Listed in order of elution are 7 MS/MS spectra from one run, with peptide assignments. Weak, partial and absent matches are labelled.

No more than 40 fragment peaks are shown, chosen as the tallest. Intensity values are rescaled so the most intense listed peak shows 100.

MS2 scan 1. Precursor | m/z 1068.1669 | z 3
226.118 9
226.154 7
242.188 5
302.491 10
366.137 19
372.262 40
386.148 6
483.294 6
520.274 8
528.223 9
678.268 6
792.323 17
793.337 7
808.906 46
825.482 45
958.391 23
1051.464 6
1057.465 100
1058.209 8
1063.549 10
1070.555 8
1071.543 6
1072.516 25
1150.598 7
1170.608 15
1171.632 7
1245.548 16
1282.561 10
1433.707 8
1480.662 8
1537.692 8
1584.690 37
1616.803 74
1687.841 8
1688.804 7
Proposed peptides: {"KLYDYC[Carbamidomethyl]DVPQC[Carbamidomethyl]AAPSFDC[Carbamidomethyl]GKPQVEPKK as its M+2 isotope": "90%"}
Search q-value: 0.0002
Source protein: Plasminogen (PLG, P00747)
Observed mass: 3201.479 Da (M+2 peak)
Interpreted peaks:
| m/z | ion |
|---|---|
| 226.118 | int. PQ |
| 226.154 | int. KP |
| 242.188 | b2 |
| 372.262 | y3 |
| 386.148 | int. PQC[Carbamidomethyl] |
| 483.294 | y4-H2O |
| 520.274 | b4 |
| 528.223 | int. PQC[Carbamidomethyl]AA |
| 808.906 | y14²⁺ |
| 825.482 | y7 |
| 958.391 | b7 |
| 1057.465 | b8 |
| 1072.516 | y19²⁺ |
| 1282.561 | b10 |
| 1584.690 | b13 |
| 1616.803 | y14 |
| 1687.841 | y15 |

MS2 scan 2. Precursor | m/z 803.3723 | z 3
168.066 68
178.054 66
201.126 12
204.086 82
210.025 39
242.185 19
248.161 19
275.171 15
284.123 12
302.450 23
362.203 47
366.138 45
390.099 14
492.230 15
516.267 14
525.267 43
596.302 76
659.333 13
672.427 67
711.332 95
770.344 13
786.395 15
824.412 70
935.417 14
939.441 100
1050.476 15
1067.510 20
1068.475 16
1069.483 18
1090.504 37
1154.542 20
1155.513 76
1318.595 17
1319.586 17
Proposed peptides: {"LKTQFNNNEYSQ[Deamidated]DLDAYNTK as its M+1 isotope": "30%", "LKTQ[Deamidated]FNNNEYSQDLDAYNTK as its M+1 isotope": "20%", "LKTQ[Deamidated]FNNNEYSQ[Deamidated]DLDAYNTK": "10%", "LKTQFNN[Deamidated]NEYSQ[Deamidated]DLDAYNTK": "10%", "other": "30%"}
Observed mass: 2407.095 Da (M+1 peak)
Interpreted peaks (first sequence):
| m/z | ion |
|---|---|
| 242.185 | b2 |
| 248.161 | y2 |
| 362.203 | y3 |
| 525.267 | y4 |
| 596.302 | y5 |
| 711.332 | y6 |
| 824.412 | y7 |
| 939.441 | y8 |
| 1050.476 | y9-H2O |
| 1068.475 | y9 |
| 1069.483 | y9 13C |
| 1155.513 | y10 |
| 1318.595 | y11 |

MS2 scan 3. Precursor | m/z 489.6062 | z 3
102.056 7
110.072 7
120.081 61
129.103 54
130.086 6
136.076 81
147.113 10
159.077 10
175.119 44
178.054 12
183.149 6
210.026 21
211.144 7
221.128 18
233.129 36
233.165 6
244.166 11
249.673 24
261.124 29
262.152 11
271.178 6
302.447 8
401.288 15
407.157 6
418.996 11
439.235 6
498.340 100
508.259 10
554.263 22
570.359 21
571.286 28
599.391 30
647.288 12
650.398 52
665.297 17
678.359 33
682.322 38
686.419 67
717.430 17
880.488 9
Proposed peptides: {"KFYN[Deamidated]QVSTPLLR": "95%", "KFYNQ[Deamidated]VSTPLLR": "5%"}
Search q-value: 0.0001
Source protein: Inter-alpha-trypsin inhibitor heavy chain H2 (ITIH2, P19823)
Observed mass: 1465.797 Da
Interpreted peaks (first sequence):
| m/z | ion |
|---|---|
| 120.081 | F immonium |
| 136.076 | Y immonium |
| 175.119 | y1 |
| 183.149 | int. PL-CO |
| 211.144 | int. PL |
| 249.673 | y4²⁺ |
| 271.178 | y2-NH3 |
| 401.288 | y3 |
| 407.157 | int. YN[Deamidated]Q |
| 439.235 | b3 |
| 498.340 | y4 |
| 554.263 | b4 |
| 599.391 | y5 |
| 665.297 | b5-NH3 |
| 682.322 | b5 |
| 686.419 | y6 |

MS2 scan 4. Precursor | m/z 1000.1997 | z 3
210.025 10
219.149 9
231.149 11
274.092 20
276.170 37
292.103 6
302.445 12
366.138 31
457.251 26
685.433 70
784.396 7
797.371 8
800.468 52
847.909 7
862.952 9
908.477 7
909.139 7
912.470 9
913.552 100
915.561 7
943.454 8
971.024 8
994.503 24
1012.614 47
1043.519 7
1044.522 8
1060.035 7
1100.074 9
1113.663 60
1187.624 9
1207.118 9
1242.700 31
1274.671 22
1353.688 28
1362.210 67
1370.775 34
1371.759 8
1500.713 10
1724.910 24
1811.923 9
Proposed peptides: {"FKPTLSQQQ[Deamidated]KSPEQQETVLDGNLIIR": "30%", "FKPTLSQQ[Deamidated]QKSPEQQETVLDGNLIIR": "30%", "FKPTLSQ[Deamidated]QQKSPEQQETVLDGNLIIR": "25%", "other": "15%"}
Source protein: Inter-alpha-trypsin inhibitor heavy chain H4 (ITIH4, Q14624)
Observed mass: 2997.577 Da
Interpreted peaks (first sequence):
| m/z | ion |
|---|---|
| 276.170 | b2 |
| 457.251 | b4-NH3 |
| 685.433 | y6 |
| 800.468 | y7 |
| 862.952 | y15²⁺ |
| 908.477 | y24³⁺ |
| 913.552 | y8 |
| 943.454 | b16²⁺ |
| 1012.614 | y9 |
| 1043.519 | b18²⁺ |
| 1100.074 | b19²⁺ |
| 1113.663 | y10 |
| 1187.624 | b10 |
| 1242.700 | y11 |
| 1274.671 | b11 |
| 1353.688 | y24-NH3²⁺ |
| 1362.210 | y24²⁺ |
| 1370.775 | y12 |
| 1724.910 | y15 |
| 1811.923 | y16 |

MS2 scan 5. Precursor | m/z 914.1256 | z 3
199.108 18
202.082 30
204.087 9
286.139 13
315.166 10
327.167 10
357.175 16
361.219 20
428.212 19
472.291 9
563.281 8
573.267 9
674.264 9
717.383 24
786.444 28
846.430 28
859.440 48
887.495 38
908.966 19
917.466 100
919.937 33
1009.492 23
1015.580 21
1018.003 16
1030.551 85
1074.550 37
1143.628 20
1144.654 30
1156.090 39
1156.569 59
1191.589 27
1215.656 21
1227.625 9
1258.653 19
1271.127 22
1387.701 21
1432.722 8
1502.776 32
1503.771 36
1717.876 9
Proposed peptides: no peptide assigned
Observed mass: 2739.355 Da

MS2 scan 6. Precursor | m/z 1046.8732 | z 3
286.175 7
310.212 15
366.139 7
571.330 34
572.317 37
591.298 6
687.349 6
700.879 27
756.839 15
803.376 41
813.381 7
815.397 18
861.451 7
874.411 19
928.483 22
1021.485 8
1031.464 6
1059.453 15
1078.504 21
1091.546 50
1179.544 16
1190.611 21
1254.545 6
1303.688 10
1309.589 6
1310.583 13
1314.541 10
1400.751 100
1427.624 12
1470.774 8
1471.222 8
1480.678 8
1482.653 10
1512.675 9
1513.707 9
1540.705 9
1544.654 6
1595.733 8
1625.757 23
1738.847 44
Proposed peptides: {"VVSMDENFHPLNELIPLVYIQDPKGN[Deamidated]R": "60%", "VVSMDENFHPLNELIPLVYIQDPKGNR[Deamidated]": "5%", "VVSMDENFHPLNELIPLVYIQ[Deamidated]DPKGNR": "5%", "other": "30%"}
Observed mass: 3137.598 Da
Interpreted peaks (first sequence):
| m/z | ion |
|---|---|
| 286.175 | b3 |
| 310.212 | int. PLV |
| 572.317 | y5 |
| 700.879 | y12²⁺ |
| 756.839 | b13²⁺ |
| 813.381 | b14²⁺ |
| 815.397 | y7 |
| 928.483 | y8 |
| 1031.464 | a9 |
| 1059.453 | b9 |
| 1091.546 | y9 |
| 1190.611 | y10 |
| 1303.688 | y11 |
| 1400.751 | y12 |
| 1512.675 | b13 |
| 1625.757 | b14 |
| 1738.847 | b15 |

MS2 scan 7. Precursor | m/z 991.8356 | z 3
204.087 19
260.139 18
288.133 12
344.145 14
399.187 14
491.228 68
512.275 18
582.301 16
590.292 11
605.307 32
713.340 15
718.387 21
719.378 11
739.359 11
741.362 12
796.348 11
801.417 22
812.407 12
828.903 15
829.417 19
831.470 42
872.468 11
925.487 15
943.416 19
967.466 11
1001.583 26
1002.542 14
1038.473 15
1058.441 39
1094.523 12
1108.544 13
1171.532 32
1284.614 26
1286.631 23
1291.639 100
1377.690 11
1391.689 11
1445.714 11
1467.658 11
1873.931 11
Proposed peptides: {"LNDLN[Deamidated]SVLVMPTFHVPFTDLQVPSC[Carbamidomethyl]K as its M+1 isotope": "45%", "LN[Deamidated]DLNSVLVMPTFHVPFTDLQ[Deamidated]VPSC[Carbamidomethyl]K": "10%", "other": "45%"}
Observed mass: 2972.485 Da (M+1 peak)
Interpreted peaks (first sequence):
| m/z | ion |
|---|---|
| 344.145 | int. DLN[Deamidated] |
| 491.228 | y4 |
| 582.301 | int. PTFHV |
| 590.292 | y5 |
| 739.359 | b7-H2O |
| 828.903 | y14-H2O²⁺ |
| 829.417 | y14-NH3²⁺ |
| 1108.544 | y19²⁺ |
| 1291.639 | y11 |
| 1445.714 | b13 |

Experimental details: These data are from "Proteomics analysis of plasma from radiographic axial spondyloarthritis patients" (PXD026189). Sample: Homo sapiens. Plasma depleted of six abundant proteins (Hu6 affinity cartridge), short SDS-PAGE migration, single band excised, trypsin digestion, label-free LC-MS/MS on Q Exactive HF. Recorded for this sample: material: depleted plasma; time: baseline; treatment: none (pre-treatment); clinical group: axial spondyloarthritis, responder. Protein digestion was performed with trypsin. Tandem mass spectra were obtained on Q Exactive HF.